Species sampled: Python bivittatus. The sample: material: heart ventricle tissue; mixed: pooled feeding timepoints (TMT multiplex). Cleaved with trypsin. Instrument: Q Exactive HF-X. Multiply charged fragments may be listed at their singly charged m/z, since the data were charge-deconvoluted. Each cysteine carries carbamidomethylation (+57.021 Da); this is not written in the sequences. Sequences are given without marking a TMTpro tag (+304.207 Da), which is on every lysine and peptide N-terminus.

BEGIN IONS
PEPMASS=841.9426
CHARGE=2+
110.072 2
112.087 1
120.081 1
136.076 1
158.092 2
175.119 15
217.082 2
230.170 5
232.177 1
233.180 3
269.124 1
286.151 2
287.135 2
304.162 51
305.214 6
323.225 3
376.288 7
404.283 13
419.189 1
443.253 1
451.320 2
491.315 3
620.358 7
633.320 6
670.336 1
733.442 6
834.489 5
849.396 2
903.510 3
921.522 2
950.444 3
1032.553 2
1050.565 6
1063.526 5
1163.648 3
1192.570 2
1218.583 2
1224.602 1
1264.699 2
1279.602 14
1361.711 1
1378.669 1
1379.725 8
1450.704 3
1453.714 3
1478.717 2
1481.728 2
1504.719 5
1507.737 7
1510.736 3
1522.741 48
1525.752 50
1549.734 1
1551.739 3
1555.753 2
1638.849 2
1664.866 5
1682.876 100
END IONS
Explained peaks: 175.119 y1 +R | 304.162 y2 +E | 419.189 y3 +D | 633.320 y5 +LT | 849.396 y7 +SE | 950.444 y8 +T | 1063.526 y9 +L | 1192.570 y10 +E | 1279.602 y11 +S | 404.283 b1 +V | 491.315 b2 +S | 620.358 b3 +E | 733.442 b4 +L | 834.489 b5 +T | 921.522 b6 +S | 1050.565 b7 +E | 1163.648 b8 +L | 1264.699 b9 +T | 1379.725 b10 +D | 158.092 y1-NH3 | 286.151 y2-H2O | 287.135 y2-NH3 | 903.510 b6-H2O | 1032.553 b7-H2O | 1361.711 b10-H2O | 376.288 a1 | 1682.876 p | 112.087 imm. R-NH3 | 305.214 cleaved tag
Likeliest peptide: VSELTSELTDER (very high, 99%)
Modifications: only the fixed ones; Chemical formula: C64[13C]7H120N16[15N]2O28; Monoisotopic mass: 1681.8695 Da; Explained intensity: 63%; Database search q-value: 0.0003; Measured neutral mass: 1681.871 Da; Residues the ladder does not order: none